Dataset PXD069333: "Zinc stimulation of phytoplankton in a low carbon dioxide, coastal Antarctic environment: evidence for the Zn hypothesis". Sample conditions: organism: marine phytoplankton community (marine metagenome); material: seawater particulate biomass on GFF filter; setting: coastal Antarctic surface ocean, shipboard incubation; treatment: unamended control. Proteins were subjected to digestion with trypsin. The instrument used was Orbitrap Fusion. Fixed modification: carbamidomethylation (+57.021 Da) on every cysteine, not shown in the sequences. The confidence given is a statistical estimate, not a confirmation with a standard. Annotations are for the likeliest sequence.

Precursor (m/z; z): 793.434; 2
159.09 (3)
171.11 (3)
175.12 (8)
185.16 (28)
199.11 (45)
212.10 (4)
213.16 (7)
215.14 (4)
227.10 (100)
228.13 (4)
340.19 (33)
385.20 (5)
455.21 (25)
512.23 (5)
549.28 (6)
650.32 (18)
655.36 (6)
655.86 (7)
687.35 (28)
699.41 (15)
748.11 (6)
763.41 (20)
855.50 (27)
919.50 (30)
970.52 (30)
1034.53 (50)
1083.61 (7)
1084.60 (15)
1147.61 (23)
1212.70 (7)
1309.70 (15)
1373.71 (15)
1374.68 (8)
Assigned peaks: 1034.53 (y10) | 340.19 (int(IPE)) | 919.50 (y9) | 970.52 (y10-64) | 185.16 (a2) | 687.35 (y13^2+) | 455.21 (int(PELN[Deamidated])) | 1147.61 (y11) | 763.41 (y7) | 650.32 (y6) | 699.41 (y7-64) | 1373.71 (y13) | 1309.70 (y13-64) | 175.12 (y1) | 655.86 (y13-64^2+ iso1) | 1083.61 (y11-64) | 213.16 (b2) | 549.28 (y5) | 655.36 (y13-64^2+) | 385.20 (int(LN[Deamidated]GV))
Assignment: VIPELN[Deamidated]GVLTGM[Oxidation]AVR
Chance of being right: 0.99
Calculated monoisotopic mass: 1584.8545 Da
Matched intensity: 62%
Bond coverage: 8 of 14
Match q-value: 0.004